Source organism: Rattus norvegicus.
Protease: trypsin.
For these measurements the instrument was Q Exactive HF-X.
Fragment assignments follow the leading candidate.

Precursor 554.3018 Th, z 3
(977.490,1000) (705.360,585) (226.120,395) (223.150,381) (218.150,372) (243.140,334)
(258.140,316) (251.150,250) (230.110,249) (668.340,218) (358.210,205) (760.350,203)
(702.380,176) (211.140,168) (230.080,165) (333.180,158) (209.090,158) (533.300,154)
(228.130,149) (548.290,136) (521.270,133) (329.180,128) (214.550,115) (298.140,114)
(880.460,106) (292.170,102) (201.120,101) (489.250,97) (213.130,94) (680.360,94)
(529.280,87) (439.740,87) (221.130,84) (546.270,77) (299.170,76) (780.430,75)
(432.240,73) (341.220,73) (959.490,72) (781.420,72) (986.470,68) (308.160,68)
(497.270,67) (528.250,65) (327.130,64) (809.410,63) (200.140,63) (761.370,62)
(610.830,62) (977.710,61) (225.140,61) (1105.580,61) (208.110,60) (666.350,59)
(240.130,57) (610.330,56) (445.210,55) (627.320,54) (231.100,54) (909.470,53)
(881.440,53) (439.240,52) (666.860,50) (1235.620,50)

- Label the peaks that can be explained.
  m/z 218.150: y2
m/z 333.180: y3
m/z 432.240: y4
m/z 533.300: y5
m/z 680.360: y6
m/z 809.410: y7
m/z 977.490: y9
m/z 489.250: y9^2
m/z 1105.580: y10
m/z 610.330: y11^2
m/z 666.860: y12^2
m/z 702.380: y13^2
m/z 780.430: y15^2
m/z 258.140: b3
m/z 329.180: b4
m/z 200.140: y2-18
m/z 201.120: y2-17
m/z 208.110: y4-17^2
m/z 959.490: y9-18
m/z 240.130: b3-18
m/z 548.290: prec-18^3
m/z 298.140: internal PAE
m/z 299.170: internal AIN
m/z 341.220: internal GVAI
m/z 445.210: internal PAEF
m/z 610.830: y11^2 isotope

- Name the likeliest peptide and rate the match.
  {"TGVAINKPAEFTVDAK": "firm"}

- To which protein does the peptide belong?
  Filamin A (Flna, A0A8I5ZV49), residues 685 to 700.

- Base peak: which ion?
  That peak, m/z 977.490, is y9: the last 9 residues (PAEFTVDAK), charge 1+.

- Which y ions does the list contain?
  y2, y3, y4, y5, y6, y7, y9, y10, y11, y12, y13 and y15.

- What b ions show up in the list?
  b3 and b4.